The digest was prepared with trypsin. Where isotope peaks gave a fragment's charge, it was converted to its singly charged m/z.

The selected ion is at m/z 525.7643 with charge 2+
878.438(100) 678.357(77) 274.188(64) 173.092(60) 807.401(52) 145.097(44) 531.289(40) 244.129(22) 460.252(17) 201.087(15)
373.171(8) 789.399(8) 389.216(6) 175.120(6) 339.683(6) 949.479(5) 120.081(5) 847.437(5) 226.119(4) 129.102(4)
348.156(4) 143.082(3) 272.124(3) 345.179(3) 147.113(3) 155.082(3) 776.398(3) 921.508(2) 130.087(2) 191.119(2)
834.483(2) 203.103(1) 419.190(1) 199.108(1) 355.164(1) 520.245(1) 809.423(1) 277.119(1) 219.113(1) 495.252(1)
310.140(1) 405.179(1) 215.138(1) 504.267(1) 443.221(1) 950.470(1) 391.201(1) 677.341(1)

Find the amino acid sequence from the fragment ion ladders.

Precursor record: m/z 525.7643 | charge 2+ | neutral mass 1049.514 Da.

In the y series, reading runs from the C-terminus and begins at water plus a proton (19.018):
y1 175.120: +156.102 = R
y2 274.188: +99.068 = V
y3 389.216: +115.028 = D
y4 460.252: +71.036 = A
y5 531.289: +71.037 = A
y6 678.357: +147.068 = F
y7 807.401: +129.044 = E
y8 878.438: +71.037 = A
y9 949.479: +71.041 = A
From the last y ion to the intact peptide (MH+): 101.04 = T

Stepping through the b ions from the N-terminus, beginning from a proton (1.007):
b2 173.092: +172.085 = possibly A + T (order not shown)
b3 244.129: +71.037 = A
b4 373.171: +129.042 = E
b5 520.245: +147.074 = F

Sequence matched: TAAEFAADVR (theoretical mass 1049.514 Da).

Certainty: 99%
Annotation:
120.081	immonium F
143.082	int(AA)
145.097	a(2)
155.082	b(2)-H2O
173.092	b(2)
175.120	y(1)
191.119	int(FA-CO)
201.087	int(AE)
219.113	int(FA)
226.119	b(3)-H2O
244.129	b(3)
272.124	int(AAE)
274.188	y(2)
277.119	int(EF)
339.683	y(6)²⁺
345.179	a(4)
348.156	int(AEF)
355.164	b(4)-H2O
373.171	b(4)
389.216	y(3)
405.179	int(FAAD)
419.190	int(AAEF)
443.221	y(4)-NH3
460.252	y(4)
520.245	b(5)
531.289	y(5)
678.357	y(6)
807.401	y(7)
878.438	y(8)
949.479	y(9)